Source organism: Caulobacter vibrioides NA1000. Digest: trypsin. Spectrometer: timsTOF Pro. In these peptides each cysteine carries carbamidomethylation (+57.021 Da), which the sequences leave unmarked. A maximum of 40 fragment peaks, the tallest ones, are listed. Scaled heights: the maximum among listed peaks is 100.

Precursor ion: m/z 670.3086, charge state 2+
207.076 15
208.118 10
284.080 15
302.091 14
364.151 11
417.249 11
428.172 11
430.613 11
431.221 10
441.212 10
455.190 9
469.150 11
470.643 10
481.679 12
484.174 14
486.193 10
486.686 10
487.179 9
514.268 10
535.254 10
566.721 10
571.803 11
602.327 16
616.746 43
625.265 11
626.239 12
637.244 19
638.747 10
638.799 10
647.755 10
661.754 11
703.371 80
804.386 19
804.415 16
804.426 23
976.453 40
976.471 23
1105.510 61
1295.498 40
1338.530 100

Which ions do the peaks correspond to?
y3 = 417.25 | y5 = 602.33 | y6 = 703.37 | y7 = 804.43 | y9 = 976.47 | y10 = 1105.51 | b3 = 364.15 | b6 = 637.24 | y4-17 = 514.27

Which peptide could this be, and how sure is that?
YAEGDTTANELR
Match confidence: secure, 99%
Also possible: none

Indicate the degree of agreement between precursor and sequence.
Error -1.9 ppm vs. calculated m/z 670.3099.